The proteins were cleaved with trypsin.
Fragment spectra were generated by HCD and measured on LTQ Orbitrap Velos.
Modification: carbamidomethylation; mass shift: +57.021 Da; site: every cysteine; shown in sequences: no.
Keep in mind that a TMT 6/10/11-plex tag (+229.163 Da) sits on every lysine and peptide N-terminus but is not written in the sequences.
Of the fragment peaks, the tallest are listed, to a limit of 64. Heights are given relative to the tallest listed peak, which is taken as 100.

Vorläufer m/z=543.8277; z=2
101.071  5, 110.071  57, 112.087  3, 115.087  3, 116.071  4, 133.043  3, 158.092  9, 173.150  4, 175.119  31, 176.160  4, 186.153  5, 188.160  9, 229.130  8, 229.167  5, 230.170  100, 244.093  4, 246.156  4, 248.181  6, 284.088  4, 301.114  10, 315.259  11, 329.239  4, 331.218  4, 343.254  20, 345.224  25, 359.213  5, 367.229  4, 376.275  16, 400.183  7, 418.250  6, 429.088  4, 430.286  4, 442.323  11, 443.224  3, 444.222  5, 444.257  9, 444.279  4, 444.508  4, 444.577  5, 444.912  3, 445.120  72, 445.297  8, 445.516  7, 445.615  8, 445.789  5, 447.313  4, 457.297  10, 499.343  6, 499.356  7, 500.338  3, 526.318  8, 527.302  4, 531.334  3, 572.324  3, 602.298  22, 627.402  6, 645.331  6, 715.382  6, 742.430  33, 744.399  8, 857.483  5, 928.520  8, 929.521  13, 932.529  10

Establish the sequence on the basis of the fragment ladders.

Precursor record: m/z 543.8277 | charge 2+ | neutral mass 1085.641 Da.

y series from the C-terminal end, starting value H2O + H+ (19.018):
y1 175.119: +156.101 = R
y2 246.156: +71.037 = A
y3 345.224: +99.068 = V
y(n) 645.331: +300.107 = perhaps H + Y, or N + W (order unknown)
y(n) 744.399: +99.068 = V
Mass difference, last y ion to MH+: 342.25 = L/I with the terminal +229.16

Take a proton (1.007) as the start and read the b series from the N-terminus:
b1 343.254: +342.247 = L/I with the terminal +229.16
b2 442.323: +99.069 = V
b3 499.343: +57.020 = G
b4 627.402: +128.059 = Q
b5 742.430: +115.028 = D
From the last b ion up to MH+ less water: 326.21 = unidentified residues

Spectrum assigned to LVGQDVAR (calc. 1085.640 Da). These steps cannot tell L from I.

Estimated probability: 99%
Annotated peaks:
y1: 175.119
y2: 246.156
y3: 345.224
y6: 645.331
y7: 744.399
b1: 343.254
b2: 442.323
b3: 499.343
b4: 627.402
b5: 742.430
y1-NH3: 158.092
y2-NH3: 229.130
y4-NH3: 443.224
a1: 315.259
GQD internal: 301.114
VGQD internal: 400.183
imm(Q): 101.071
imm(R-NH3): 112.087
intact tag: 230.170